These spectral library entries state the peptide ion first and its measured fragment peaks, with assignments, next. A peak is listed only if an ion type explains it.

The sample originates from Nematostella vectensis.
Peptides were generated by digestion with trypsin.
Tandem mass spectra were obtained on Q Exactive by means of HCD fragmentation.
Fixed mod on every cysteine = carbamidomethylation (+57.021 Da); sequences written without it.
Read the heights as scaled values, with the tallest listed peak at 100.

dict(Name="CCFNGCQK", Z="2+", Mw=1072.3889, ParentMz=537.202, peak_list=[(913.3617, 16, "y7"), (753.3339, 75, "y6"), (736.3107, 14, "y6-NH3"), (606.2685, 36, "y5"), (589.2373, 18, "y5-NH3"), (528.6888, 7, "prec-NH3++"), (528.1975, 19, "prec-H2O++"), (492.2263, 42, "y4"), (468.1378, 16, "b3"), (457.1852, 5, "y7++"), (435.2034, 6, "y3"), (332.1034, 3, "int. NGC"), (321.0695, 56, "b2"), (293.0727, 13, "a2"), (275.1718, 16, "y2"), (258.1443, 17, "y2-NH3"), (257.1605, 7, "y2-H2O"), (147.1127, 34, "y1"), (133.0431, 90, "a1"), (130.0861, 16, "y1-NH3"), (129.1025, 100, "y1-H2O"), (120.0811, 28, "immonium F"), (101.0712, 22, "immonium Q"), (87.0559, 4, "immonium N"), (84.0813, 59, "immonium K-NH3"), (84.0450, 30, "immonium Q-NH3")])
Assignment confidence: near certain, 99%

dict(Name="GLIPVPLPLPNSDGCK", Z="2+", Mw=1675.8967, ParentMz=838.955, peak_list=[(1393.7095, 31, "y13"), (1375.7009, 2, "y13-H2O"), (1197.5918, 83, "y11"), (1100.5349, 5, "y10"), (987.4550, 100, "y9"), (969.4371, 3, "y9-H2O"), (890.4018, 6, "y8"), (777.3182, 59, "y7"), (760.2988, 2, "y7-NH3"), (753.9020, 3, "y14++"), (697.3601, 12, "y13++"), (624.2970, 3, "int. PLPNSD"), (599.2993, 44, "y11++"), (566.2214, 3, "y5"), (550.7750, 6, "y10++"), (494.2312, 33, "y9++"), (480.3188, 7, "b5"), (452.3235, 3, "a5"), (421.2827, 3, "int. PLPL"), (407.2650, 11, "int. IPVP"), (381.2512, 12, "b4"), (364.1623, 2, "y3"), (353.2546, 5, "a4"), (325.1862, 3, "int. LPN"), (310.2108, 2, "int. IPV"), (308.1965, 4, "int. PLP"), (294.1806, 9, "int. PVP"), (284.1964, 14, "b3"), (211.1440, 49, "int. IP"), (197.1284, 33, "int. PV"), (183.1492, 53, "int. IP-CO"), (171.1127, 12, "b2"), (169.1337, 50, "int. PV-CO"), (147.1125, 8, "y1"), (143.1178, 9, "a2"), (133.0431, 2, "immonium C(cam)"), (129.1022, 10, "y1-H2O")])
Assignment confidence: near certain, 99%